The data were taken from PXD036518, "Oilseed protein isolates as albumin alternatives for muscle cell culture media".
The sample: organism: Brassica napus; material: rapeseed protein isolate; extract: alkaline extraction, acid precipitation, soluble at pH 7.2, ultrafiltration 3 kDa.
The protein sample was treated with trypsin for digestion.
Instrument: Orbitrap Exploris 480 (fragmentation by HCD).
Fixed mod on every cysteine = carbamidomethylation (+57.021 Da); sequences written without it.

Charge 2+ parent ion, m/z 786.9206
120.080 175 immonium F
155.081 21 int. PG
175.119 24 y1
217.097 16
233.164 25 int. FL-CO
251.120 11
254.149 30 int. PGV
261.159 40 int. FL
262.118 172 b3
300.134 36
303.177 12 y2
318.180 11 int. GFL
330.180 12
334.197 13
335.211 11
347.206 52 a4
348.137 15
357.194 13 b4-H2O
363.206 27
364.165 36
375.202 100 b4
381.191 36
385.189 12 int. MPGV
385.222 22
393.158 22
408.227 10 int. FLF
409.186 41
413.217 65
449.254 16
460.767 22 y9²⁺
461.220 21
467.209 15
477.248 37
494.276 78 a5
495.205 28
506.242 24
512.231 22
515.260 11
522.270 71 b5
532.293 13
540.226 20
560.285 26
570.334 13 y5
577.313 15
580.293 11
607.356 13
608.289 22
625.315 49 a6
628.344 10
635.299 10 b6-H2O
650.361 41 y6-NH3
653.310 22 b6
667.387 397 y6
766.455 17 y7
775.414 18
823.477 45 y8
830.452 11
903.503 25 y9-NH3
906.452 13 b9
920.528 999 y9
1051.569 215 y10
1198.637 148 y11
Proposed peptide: GGFLFMPGVPGPIQR (99%)
Molecular formula: C74H113N19O17S
Bond coverage: 10 of 14
Measured neutral mass: 1571.827 Da